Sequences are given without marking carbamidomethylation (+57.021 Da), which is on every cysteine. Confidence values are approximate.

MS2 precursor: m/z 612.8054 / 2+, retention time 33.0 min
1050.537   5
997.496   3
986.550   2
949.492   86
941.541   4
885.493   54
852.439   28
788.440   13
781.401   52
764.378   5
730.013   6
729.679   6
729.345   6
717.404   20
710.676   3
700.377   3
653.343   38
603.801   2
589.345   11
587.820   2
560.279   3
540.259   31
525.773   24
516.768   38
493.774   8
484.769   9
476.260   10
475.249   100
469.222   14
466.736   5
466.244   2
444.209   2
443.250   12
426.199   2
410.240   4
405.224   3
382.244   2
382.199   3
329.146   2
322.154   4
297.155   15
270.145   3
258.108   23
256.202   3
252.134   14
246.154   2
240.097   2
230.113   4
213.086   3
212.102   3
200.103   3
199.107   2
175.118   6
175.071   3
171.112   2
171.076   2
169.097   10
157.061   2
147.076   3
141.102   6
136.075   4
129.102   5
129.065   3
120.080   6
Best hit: SSTPAQLAFM[Oxidation]R (prob. 0.99)
Mods: oxidation on M10; Formula: C52H85N15O17S; Calculated monoisotopic mass: 1223.5969 Da; Error: -0.5 ppm; Share of listed intensity explained: 89%; Bond coverage: 9 of 10
Assigned peaks: [(475.25, "y8 2+"), (949.49, "y8"), (885.49, "y8-CH4SO"), (781.40, "y6"), (653.34, "y5"), (516.77, "y9-H2O 2+"), (540.26, "y4"), (852.44, "y7"), (525.77, "y9 2+"), (258.11, "b3-H2O"), (717.40, "y6-CH4SO"), (297.16, "int(PAQ)"), (252.13, "int(TPA-H2O)"), (469.22, "y3"), (788.44, "y7-CH4SO"), (443.25, "y8-CH4SO 2+"), (589.35, "y5-CH4SO"), (169.10, "int(PA)"), (476.26, "y4-CH4SO"), (493.77, "y9-CH4SO 2+"), (141.10, "int(PA-CO)"), (175.12, "y1"), (120.08, "immonium F"), (1050.54, "y9"), (466.74, "y8-NH3 2+"), (764.38, "y6-NH3"), (410.24, "int(PAQL)"), (322.15, "y2"), (175.07, "b2"), (560.28, "y10-H2O 2+"), (200.10, "int(AQ)"), (405.22, "y3-CH4SO"), (270.15, "int(TPA)"), (147.08, "a2"), (444.21, "b5"), (157.06, "b2-H2O"), (426.20, "b5-H2O"), (199.11, "int(TP)"), (603.80, "p-H2O 2+"), (171.11, "int(TP-CO)")]

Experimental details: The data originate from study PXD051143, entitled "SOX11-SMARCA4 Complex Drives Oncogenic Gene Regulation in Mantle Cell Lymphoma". The sample comes from Homo sapiens. Experimental condition: strain: JVM2; material: nuclear protein extract; genotype: BioID2-SOX11 fusion; treatment: doxycycline 0.1 ug/mL and biotin 50 uM; time: 24 h; extract: streptavidin pull-down of biotinylated proteins. Proteins were proteolysed with trypsin. Which instrument and fragmentation? Orbitrap Fusion Lumos and HCD.